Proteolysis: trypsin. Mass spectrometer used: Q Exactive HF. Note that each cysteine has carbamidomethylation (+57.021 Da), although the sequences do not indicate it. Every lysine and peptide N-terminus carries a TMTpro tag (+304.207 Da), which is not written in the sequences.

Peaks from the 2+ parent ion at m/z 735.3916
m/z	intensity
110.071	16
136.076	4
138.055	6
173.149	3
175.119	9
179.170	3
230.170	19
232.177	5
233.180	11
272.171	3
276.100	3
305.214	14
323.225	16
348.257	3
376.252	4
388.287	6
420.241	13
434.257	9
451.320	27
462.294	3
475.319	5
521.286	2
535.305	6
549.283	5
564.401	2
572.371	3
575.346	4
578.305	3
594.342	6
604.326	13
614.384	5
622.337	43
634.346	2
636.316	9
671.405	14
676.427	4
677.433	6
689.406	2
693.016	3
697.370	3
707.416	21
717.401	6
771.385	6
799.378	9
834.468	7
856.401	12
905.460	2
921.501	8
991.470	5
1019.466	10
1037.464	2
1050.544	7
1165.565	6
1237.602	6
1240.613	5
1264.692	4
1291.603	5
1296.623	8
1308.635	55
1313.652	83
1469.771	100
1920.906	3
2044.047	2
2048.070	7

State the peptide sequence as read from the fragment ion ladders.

Precursor record: m/z 735.3916 | charge 2+ | neutral mass 1468.769 Da.

The y ions, taken from the C-terminus, build up from water plus a proton (19.018):
y1 451.320: +432.302 = K(+304.21)
y2 614.384: +163.064 = Y
y3 671.405: +57.021 = G
y4 834.468: +163.063 = Y
y5 921.501: +87.033 = S
y6 1050.544: +129.043 = E
Spacing between the final y ion and MH+: 419.23 = D with the terminal +304.21

The b ions, taken from the N-terminus, build up from a proton (1.007):
b1 420.241: +419.234 = D with the terminal +304.21
b2 549.283: +129.042 = E
b3 636.316: +87.033 = S
b4 799.378: +163.062 = Y
b5 856.401: +57.023 = G
b6 1019.466: +163.065 = Y
End of the b ladder to MH+ - H2O: 432.30 = K(+304.21)

The matched peptide reads DESYGYK and has a calculated mass of 1468.770 Da.

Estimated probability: 0.99
Explained peaks: 1469.771 -> prec, 451.320 -> y1, 305.214 -> cleaved tag, 671.405 -> y3, 420.241 -> b1, 856.401 -> b5, 1019.466 -> b6, 636.316 -> b3, 799.378 -> b4, 921.501 -> y5, 1050.544 -> y6, 834.468 -> y4, 771.385 -> a4, 549.283 -> b2, 991.470 -> a6, 614.384 -> y2, 136.076 -> imm. Y, 521.286 -> a2